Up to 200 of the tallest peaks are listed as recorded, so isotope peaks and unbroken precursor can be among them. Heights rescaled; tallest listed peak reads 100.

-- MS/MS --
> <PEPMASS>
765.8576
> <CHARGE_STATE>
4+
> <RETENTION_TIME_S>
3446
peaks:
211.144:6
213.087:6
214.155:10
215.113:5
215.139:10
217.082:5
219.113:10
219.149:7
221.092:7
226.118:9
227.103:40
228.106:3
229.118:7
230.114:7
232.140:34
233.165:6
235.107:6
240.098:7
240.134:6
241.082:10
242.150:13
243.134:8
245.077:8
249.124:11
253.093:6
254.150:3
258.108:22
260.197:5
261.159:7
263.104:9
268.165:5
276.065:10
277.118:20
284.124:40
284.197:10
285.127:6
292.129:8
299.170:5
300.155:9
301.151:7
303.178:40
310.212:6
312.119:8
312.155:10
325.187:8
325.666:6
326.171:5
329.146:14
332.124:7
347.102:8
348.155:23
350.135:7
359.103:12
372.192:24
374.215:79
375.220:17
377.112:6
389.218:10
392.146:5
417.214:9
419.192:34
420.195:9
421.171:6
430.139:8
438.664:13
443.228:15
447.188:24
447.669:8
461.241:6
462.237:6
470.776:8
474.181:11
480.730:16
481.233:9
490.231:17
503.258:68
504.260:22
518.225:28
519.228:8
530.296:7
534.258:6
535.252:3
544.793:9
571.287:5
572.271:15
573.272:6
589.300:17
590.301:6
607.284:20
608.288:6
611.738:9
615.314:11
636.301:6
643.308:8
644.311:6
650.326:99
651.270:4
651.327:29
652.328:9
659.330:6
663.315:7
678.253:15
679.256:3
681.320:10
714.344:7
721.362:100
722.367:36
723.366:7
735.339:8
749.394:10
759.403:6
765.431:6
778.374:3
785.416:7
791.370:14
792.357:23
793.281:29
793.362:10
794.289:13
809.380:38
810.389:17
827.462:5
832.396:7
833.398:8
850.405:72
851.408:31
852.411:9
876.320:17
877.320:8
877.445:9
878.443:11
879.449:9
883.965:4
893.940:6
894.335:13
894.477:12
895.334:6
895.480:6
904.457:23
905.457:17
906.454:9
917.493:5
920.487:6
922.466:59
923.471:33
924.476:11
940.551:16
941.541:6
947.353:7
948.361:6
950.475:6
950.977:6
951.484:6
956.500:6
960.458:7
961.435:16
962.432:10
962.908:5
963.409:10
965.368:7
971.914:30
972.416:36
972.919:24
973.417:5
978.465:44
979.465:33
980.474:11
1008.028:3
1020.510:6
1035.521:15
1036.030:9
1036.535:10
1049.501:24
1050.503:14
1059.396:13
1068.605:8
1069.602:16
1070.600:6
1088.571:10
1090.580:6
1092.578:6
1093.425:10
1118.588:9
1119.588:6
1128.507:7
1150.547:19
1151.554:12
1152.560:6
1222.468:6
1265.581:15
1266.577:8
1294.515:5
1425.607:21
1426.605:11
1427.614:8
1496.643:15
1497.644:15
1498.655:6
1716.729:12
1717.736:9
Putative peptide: QLFAEYGLPVPEGYAC(+57.02)DTAQEAFEAAGR (high, 99%)
Elemental formula: C136H198N34O45S | Calculated monoisotopic mass: 3059.3971 Da | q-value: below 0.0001 | Protein: Succinate--CoA ligase [ADP-forming] subunit beta (sucC, B6EHV6) | Residues: 10-37 | Species: Aliivibrio salmonicida | Neutral mass: 3059.401 Da
Explained peaks: y2 (232.140); y3 (303.178); y4 (374.215); y5 (503.258); y6 (650.326); y6(2+) (325.666); y7 (721.362); y8 (850.405); y9 (978.465); y10 (1049.501); y11 (1150.547); y12 (1265.581); y13 (1425.607); y14 (1496.643); y16 (1716.729); y18(2+) (971.914); b2 (242.150); b3 (389.218); b5 (589.300); b7 (809.380); b8 (922.466); b10 (1118.588); y2-NH3 (215.113); y8-H2O (832.396); y9-H2O (960.458); y9-NH3 (961.435); y9-H2O(2+) (480.730); y18-H2O(2+) (962.908); y18-NH3(2+) (963.409); b3-NH3 (372.192); b4-NH3 (443.228); b5-H2O (571.287); b5-NH3 (572.271); b6-NH3 (735.339); b7-H2O (791.370); b7-NH3 (792.357); b8-H2O (904.457); a2 (214.155); a8 (894.477); internal-LP (211.144); internal-DT (217.082); internal-FA (219.113); internal-YG (221.092); internal-PE (227.103); internal-QE-CO (230.114); internal-LF-CO (233.165); internal-YA (235.107); internal-QE-H2O (240.098); internal-FE-CO (249.124); internal-QE (258.108); internal-LF (261.159); internal-GLP (268.165); internal-C(+57.02)D (276.065); internal-FE (277.118); internal-PEG (284.124); internal-GYA (292.129); internal-TAQ (301.151); internal-LPV (310.212); internal-VPE (326.171); internal-AQE (329.146); internal-EYG-H2O (332.124); internal-AC(+57.02)D (347.102); internal-FAE (348.155); internal-EYG (350.135); internal-C(+57.02)DT-H2O (359.103); internal-C(+57.02)DT (377.112); internal-AFEA (419.192); internal-AEYG (421.171); internal-PEGY (447.188); internal-LFAE (461.241); internal-PEGYA (518.225); internal-PVPEGY (643.308); internal-PEGYAC(+57.02) (678.253); internal-PE isotope (228.106); internal-PEG isotope (285.127); y4 isotope (375.220); internal-AFEA isotope (420.195); y9-H2O(2+) isotope (481.233); y5 isotope (504.260); internal-PEGYA isotope (519.228); b5-NH3 isotope (573.272); b5 isotope (590.301); internal-PVPEGY isotope (644.311); y6 isotope (651.327); y6 2nd isotope (652.328); internal-PEGYAC(+57.02) isotope (679.256); y7 isotope (722.367); y7 2nd isotope (723.366); b7-NH3 isotope (793.362); b7 isotope (810.389); y8 isotope (851.408); y8 2nd isotope (852.411); a8 isotope (895.480); b8-H2O isotope (905.457); b8-H2O 2nd isotope (906.454); b8 isotope (923.471); b8 2nd isotope (924.476); y9-NH3 isotope (962.432); y18(2+) isotope (972.416); y18(2+) 2nd isotope (972.919); y18(2+) 3rd isotope (973.417); y9 isotope (979.465); y9 2nd isotope (980.474); y10 isotope (1050.503); b10 isotope (1119.588); y11 isotope (1151.554); y11 2nd isotope (1152.560); y12 isotope (1266.577); y13 isotope (1426.605); y13 2nd isotope (1427.614); y14 isotope (1497.644); y14 2nd isotope (1498.655); y16 isotope (1717.736)

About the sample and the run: Sample organism: Aliivibrio salmonicida LFI1238. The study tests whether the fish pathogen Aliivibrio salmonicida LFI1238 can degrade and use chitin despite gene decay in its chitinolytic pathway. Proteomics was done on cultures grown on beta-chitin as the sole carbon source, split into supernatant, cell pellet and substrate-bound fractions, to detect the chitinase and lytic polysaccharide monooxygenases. Recorded for this sample: strain: LFI1238; medium: minimal medium with 1% beta-chitin as sole carbon source; time: mid-exponential phase. Peptides were generated by digestion with trypsin. Measured on Q Exactive (HCD).